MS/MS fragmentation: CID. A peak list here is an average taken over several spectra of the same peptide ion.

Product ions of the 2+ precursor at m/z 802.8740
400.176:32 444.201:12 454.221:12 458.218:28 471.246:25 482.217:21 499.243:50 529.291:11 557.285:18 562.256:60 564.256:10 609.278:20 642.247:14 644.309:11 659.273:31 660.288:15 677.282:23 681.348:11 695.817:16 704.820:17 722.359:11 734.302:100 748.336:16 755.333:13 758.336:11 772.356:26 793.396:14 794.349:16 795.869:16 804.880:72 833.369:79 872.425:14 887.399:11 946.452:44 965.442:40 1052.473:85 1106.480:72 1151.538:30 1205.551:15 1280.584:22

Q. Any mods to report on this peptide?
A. Yes, namely carbamidomethylation on C6 and carbamidomethylation on C13.

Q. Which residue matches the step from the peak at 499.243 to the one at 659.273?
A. Between the peaks lies a gap of 160.030, matching cysteine (C) with carbamidomethylation, for which the residue mass is 160.031.

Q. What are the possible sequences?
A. GDINVC[Carbamidomethyl]IVGDPSC[Carbamidomethyl]AK, 99%

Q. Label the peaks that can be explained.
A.
y5 562.26
y6 677.28
y7 734.30
y8 833.37
y9 946.45
y10 1106.48
y11 1205.55
b4 400.18
b5 499.24
b6 659.27
b7 772.36
b5-NH3 482.22
b6-NH3 642.25
b7-NH3 755.33
a5 471.25
parent-NH3++ 794.35
b6 13C 660.29

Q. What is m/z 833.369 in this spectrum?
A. The annotation at m/z 833.369 is y8, which stands for the last 8 residues (VGDPSCAK), charge 1+.

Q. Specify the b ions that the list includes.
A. b4, b5, b6 and b7.

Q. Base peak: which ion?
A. Peak at m/z 734.302, assigned y7: the last 7 residues (GDPSCAK), charge 1+.